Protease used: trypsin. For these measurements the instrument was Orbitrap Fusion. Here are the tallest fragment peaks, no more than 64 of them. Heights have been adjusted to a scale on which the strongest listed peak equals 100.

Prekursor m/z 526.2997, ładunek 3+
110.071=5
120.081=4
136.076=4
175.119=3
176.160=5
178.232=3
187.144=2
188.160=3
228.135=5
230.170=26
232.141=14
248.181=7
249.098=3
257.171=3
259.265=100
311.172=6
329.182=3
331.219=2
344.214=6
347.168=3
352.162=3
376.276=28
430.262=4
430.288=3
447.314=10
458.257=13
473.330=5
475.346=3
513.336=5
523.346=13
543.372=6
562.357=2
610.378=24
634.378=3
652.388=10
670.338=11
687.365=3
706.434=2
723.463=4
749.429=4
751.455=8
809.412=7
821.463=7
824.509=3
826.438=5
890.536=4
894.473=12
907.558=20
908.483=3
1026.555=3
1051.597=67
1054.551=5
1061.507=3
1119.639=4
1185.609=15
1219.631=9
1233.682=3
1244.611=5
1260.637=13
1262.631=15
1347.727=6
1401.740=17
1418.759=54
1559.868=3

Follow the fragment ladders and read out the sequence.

Precursor neutral mass is 1575.877 Da (m/z 526.2997, charge state 3+).

Beginning at water plus a proton (19.018), read the y ions from the C-terminus:
y1 376.276: +357.258 = K(+229.16)
y2 523.346: +147.070 = F
y3 652.388: +129.042 = E
y4 751.455: +99.067 = V
y5 907.558: +156.103 = R
y7 1119.639: +212.081 = a gap that may be D + P (this step gives no order)
y8 1233.682: +114.043 = N
MH+ - last y ion: 343.20 = N with the terminal +229.16

Starting from a proton (1.007), the b series reads from the N-terminus:
b1 344.214: +343.207 = N with the terminal +229.16
b2 458.257: +114.043 = N
b4 670.338: +212.081 = a gap that may be D + P (this step gives no order)
b5 826.438: +156.100 = R
b7 1054.551: +228.113 = a gap that may be D + L/I, or E + V, or M + P (this step gives no order)
Remaining mass between the last b ion and MH+ - H2O: 504.32 = a gap that may be F + K(+229.16) (this step gives no order)

Together the steps give (+229.16)-NN[212.081 Da]RVEFK(+229.16), with each open stretch written as its mass.

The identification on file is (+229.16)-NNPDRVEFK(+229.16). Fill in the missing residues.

PD accounts for the 212.081 gap (calc. 212.080).
Peptide mass: 1575.877 Da (calculated).

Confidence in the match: 0.99
Peaks accounted for: imm F = 120.081 | whole tag = 230.170 | b1+ = 344.214 | y1+ = 376.276 | a2+ = 430.262 | b2+ = 458.257 | y2+ = 523.346 | y3-H2O+ = 634.378 | y3+ = 652.388 | b4+ = 670.338 | y4+ = 751.455 | b5-NH3+ = 809.412 | b5+ = 826.438 | y5-NH3+ = 890.536 | y5+ = 907.558 | b6-NH3+ = 908.483 | a7+ = 1026.555 | b7+ = 1054.551 | y7+ = 1119.639 | y8+ = 1233.682
Probably mixed in: (+229.16)-TVLYDGR (2+), giving y1+ = 175.119 | y2+ = 232.141 | y3+ = 347.168 | b2+ = 430.288 | b3+ = 543.372 | b4+ = 706.434 | b5+ = 821.463